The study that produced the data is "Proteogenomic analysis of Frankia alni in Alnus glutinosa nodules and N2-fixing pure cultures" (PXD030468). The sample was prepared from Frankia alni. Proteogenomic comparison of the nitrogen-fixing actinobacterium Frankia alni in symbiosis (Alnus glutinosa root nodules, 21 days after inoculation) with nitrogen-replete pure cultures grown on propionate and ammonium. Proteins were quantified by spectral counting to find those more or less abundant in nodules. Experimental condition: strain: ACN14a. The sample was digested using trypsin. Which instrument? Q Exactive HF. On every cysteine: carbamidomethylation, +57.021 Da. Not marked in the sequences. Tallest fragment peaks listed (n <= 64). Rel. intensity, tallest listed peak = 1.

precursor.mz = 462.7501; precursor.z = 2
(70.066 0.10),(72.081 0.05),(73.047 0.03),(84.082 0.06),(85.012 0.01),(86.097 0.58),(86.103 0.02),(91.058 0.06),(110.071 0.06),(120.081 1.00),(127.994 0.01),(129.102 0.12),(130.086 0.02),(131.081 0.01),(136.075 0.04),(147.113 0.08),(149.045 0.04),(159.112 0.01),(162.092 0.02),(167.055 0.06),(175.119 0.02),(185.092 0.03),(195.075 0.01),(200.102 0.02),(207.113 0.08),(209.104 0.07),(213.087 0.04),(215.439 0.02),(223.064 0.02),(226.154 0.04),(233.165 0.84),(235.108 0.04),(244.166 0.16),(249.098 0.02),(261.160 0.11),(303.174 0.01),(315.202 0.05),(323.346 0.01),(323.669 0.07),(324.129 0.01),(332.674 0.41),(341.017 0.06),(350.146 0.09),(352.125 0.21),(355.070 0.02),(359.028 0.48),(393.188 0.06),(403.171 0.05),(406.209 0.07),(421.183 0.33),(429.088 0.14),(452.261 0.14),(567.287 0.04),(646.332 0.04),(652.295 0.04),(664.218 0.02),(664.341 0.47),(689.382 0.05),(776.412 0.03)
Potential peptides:
#1 LFPDHAPK (confidence 99%)
Mods: none | Chemical formula: C44H65N11O11 | Calculated monoisotopic mass: 923.4865 Da | Intensity explained: 74% | Source protein: Peptidyl-prolyl cis-trans isomerase (fkpA, Q0RB00) | Position in protein: 20-27 | Measured neutral mass: 923.486 Da
Interpreted peaks:
70.07 immonium P
84.08 immonium K-NH3
86.10 immonium L/I
110.07 immonium H
120.08 immonium F
129.10 y1-H2O
130.09 y1-NH3
147.11 y1
185.09 int PD-CO
209.10 int HA
213.09 int PD
226.15 y2-H2O
233.17 a2
244.17 y2
261.16 b2
315.20 y3
323.67 y6-H2O 2+
324.13 int DHA
332.67 y6 2+
350.15 int PDH
406.21 y7 2+
421.18 int PDHA
452.26 y4
567.29 y5
646.33 y6-H2O
664.34 y6